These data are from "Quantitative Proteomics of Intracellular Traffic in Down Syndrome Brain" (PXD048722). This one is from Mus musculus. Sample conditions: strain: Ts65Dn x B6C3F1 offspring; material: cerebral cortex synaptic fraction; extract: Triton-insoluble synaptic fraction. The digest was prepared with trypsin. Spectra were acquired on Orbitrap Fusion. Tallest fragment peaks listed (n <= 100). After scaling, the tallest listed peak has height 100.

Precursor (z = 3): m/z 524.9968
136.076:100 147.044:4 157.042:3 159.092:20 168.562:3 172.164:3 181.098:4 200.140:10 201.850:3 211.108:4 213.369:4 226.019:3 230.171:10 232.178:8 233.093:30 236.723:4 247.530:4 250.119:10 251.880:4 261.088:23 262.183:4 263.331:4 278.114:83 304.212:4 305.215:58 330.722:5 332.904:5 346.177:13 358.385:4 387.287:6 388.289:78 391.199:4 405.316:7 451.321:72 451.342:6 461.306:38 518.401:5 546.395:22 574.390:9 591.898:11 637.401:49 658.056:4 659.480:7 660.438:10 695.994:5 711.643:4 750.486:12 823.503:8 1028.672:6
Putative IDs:
1) YNIK[TMTpro]LWK[TMTpro] - high, 99%
Modifications: a TMTpro tag on K4 and a TMTpro tag on K7
Molecular formula: C64[13C]14H123N13[15N]4O16
Calculated monoisotopic mass: 1571.9685 Da
Mass error: +0.1 ppm
Bonds covered: 5 of 6
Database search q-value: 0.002
Residues whose order the peaks leave open: Y1-N2
Peak assignments:
m/z 136.08: imm Y
m/z 159.09: imm W
m/z 250.12: a2
m/z 261.09: b2-NH3
m/z 278.11: b2
m/z 305.22: tag ion
m/z 391.20: b3
m/z 451.32: y1
m/z 518.40: internal-IK[TMTpro]-CO
m/z 546.40: internal-IK[TMTpro]
m/z 591.90: y4(2+)
m/z 637.40: y2
m/z 659.48: internal-IK[TMTpro]L
m/z 660.44: internal-NIK[TMTpro]
m/z 750.49: y3
m/z 823.50: b4